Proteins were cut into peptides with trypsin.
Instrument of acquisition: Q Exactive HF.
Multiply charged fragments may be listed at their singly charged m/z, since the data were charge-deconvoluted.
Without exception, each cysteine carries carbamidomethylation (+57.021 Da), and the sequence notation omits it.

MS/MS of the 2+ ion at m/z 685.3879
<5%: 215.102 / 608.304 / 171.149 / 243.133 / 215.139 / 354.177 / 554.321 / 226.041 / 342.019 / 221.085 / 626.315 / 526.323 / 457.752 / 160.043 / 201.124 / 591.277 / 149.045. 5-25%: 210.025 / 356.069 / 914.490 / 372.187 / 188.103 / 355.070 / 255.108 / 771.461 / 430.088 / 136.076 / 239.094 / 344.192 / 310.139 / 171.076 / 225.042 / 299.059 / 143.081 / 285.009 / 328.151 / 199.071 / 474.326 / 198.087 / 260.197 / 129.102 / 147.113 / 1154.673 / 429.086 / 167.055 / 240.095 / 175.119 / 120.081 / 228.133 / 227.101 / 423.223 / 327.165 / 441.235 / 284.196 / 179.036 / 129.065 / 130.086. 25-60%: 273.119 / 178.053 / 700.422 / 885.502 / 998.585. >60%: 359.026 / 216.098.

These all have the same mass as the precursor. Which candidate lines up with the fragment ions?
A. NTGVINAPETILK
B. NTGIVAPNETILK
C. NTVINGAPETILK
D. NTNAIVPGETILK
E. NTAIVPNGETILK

Choose A, NTGVINAPETILK.

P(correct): 0.99
Ion assignments: 147.113 = y1+, 260.197 = y2+, 474.326 = y4+, 700.422 = y6+, 771.461 = y7+, 885.502 = y8+, 998.585 = y9+, 1154.673 = y11+, 216.098 = b2+, 273.119 = b3+, 372.187 = b4+, 129.102 = y1-H2O+, 130.086 = y1-NH3+, 198.087 = b2-H2O+, 199.071 = b2-NH3+, 255.108 = b3-H2O+, 354.177 = b4-H2O+, 188.103 = a2+, 344.192 = a4+, 310.139 = internal-PET-H2O, 328.151 = internal-PET, 441.235 = internal-PETI, 554.321 = internal-PETIL